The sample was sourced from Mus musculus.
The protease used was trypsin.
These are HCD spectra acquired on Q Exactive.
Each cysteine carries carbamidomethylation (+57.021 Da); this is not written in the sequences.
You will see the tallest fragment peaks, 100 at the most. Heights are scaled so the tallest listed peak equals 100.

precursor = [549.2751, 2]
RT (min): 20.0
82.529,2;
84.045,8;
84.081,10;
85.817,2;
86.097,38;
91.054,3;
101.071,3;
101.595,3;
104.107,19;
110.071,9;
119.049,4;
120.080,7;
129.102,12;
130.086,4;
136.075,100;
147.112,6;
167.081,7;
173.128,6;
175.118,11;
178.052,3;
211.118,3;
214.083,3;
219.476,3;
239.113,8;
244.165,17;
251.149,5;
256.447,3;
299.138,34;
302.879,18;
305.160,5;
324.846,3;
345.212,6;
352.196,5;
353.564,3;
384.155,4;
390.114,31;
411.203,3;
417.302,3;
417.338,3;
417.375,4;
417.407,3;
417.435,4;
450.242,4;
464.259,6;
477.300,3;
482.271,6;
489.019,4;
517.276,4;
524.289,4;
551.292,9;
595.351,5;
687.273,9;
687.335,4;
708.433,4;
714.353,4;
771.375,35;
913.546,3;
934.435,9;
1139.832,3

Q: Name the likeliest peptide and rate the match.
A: [-17.0265]-QMM[+15.9949]LIHTPK, probability 85%; alternatively [-17.0265]-QM[+15.9949]MLIHTPK, probability 15%
The site of the modification is ambiguous.

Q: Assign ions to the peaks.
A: a1 84.045, Imm-K-NH3 84.081, Imm-L/I 86.097, Imm-Q 101.071, Imm-H 110.071, y1-H2O 129.102, y1-NH3 130.086, y1 147.112, y2 244.165, y3 345.212, IHT internal 352.196, b3 390.114, y4-H2O 464.259, y4 482.271, precursor-CH4SO++ 517.276, y5 595.351, y6 708.433
Another precursor seems to contribute: YYGYTGAFR [z=2] - y1 175.118, b3 384.155, y4 450.242, y5 551.292, y6 714.353, y7 771.375, y8 934.435